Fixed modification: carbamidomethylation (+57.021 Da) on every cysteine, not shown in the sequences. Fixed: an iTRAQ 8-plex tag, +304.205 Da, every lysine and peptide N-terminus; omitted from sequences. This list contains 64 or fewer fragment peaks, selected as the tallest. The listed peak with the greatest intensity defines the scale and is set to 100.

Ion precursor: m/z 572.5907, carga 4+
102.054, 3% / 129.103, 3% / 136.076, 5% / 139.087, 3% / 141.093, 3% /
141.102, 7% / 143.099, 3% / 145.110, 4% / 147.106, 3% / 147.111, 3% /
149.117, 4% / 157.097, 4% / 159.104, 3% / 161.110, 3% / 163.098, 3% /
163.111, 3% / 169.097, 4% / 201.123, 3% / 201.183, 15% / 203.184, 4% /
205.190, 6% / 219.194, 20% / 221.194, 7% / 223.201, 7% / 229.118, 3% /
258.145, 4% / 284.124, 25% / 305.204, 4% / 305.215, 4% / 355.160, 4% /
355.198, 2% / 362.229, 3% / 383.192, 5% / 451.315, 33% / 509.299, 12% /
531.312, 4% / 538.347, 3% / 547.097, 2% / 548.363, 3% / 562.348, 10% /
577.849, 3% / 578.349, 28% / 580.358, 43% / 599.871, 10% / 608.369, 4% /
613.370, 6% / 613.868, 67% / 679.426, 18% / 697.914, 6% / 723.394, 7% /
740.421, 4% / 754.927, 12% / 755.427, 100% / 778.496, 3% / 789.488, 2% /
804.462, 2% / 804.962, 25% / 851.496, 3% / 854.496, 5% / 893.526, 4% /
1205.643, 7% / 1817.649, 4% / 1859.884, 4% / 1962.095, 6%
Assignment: GFVDKAPADVVEK
Conf.: 99%
PTMs: only the fixed ones
Chemical formula: C83[13C]21H171N24[15N]3O29
Error: -0.6 ppm
Precursor neutral mass: 2286.334 Da
Residues the ladder does not order: P7-A8
Explained peaks: y1 = 451.315; y2 = 580.358; y3 = 679.426; y4 = 778.496; y5 = 893.526; y7 2+ = 531.312; b1 = 362.229; b2 = 509.299; b3 = 608.369; b4 = 723.394; b5 2+ = 578.349; b6 2+ = 613.868; b8 2+ = 697.914; b9 2+ = 755.427; b10 2+ = 804.962; b11 2+ = 854.496; y2-H2O = 562.348; internal AP-CO = 141.102; internal AP = 169.097; internal VE-CO = 201.123; internal VE = 229.118; internal PAD = 284.124; internal APAD = 355.160; internal PADV = 383.192; immonium E = 102.054; tag ion = 305.215

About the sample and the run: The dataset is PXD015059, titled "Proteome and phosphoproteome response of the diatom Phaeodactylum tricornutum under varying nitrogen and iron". Sample from Phaeodactylum tricornutum. Experimental condition: material: cells; fraction: fraction 3. Instrument = LTQ Orbitrap Velos.